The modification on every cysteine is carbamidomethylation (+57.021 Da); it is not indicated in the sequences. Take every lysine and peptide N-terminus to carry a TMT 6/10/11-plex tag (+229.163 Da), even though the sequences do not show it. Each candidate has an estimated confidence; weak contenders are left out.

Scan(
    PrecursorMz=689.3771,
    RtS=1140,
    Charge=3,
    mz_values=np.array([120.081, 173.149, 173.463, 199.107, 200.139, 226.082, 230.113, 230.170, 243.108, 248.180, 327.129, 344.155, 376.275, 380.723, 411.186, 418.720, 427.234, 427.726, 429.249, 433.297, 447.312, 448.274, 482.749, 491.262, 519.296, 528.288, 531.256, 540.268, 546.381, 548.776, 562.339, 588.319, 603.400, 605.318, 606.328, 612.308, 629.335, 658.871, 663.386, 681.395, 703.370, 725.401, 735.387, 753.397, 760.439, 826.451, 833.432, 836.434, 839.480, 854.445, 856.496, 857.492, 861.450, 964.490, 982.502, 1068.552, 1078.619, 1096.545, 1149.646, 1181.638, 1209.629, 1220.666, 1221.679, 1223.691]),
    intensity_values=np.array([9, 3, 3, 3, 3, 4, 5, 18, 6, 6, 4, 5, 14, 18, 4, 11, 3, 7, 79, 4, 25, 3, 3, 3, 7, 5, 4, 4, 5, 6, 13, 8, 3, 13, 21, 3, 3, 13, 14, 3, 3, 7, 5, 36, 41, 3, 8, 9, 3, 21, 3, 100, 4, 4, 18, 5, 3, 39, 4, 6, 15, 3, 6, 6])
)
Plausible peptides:
1) TTSSFTQNLPPTDAK	99%
Molecular formula: C85[13C]8H150N20[15N]2O30
Precursor error: -0.1 ppm
Bond coverage: 12 of 14
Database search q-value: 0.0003
Neutral mass: 2065.109 Da
Order taken from the database: T1-S3
Annotated peaks:
376.275 y1
447.312 y2
562.339 y3
663.386 y4
760.439 y5
380.723 y5^2+
857.492 y6
429.249 y6^2+
519.296 b3
606.328 b4
753.397 b5
854.445 b6
982.502 b7
1096.545 b8
1209.629 b9
839.480 y6-H2O
588.319 b4-H2O
735.387 b5-H2O
836.434 b6-H2O
964.490 b7-H2O
725.401 a5
826.451 a6
1068.552 a8
1181.638 a9
199.107 internal-PT
230.113 internal-TQ
243.108 internal-QN
344.155 internal-TQN
411.186 internal-PPTD
120.081 imm. F
230.170 intact tag

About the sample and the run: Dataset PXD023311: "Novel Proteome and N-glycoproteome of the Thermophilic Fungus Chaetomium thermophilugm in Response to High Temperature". The sample is from Thermochaetoides thermophila. Recorded for this sample: strain: CGMCC 3.17990; material: mycelium; medium: CCM medium; time: 3 days growth; temperature: 30, 50 and 55 °C mixed in one TMT set; fraction: 6. Enzyme used for proteolysis: trypsin. For these measurements the instrument was Q Exactive Plus and fragmentation was done by HCD.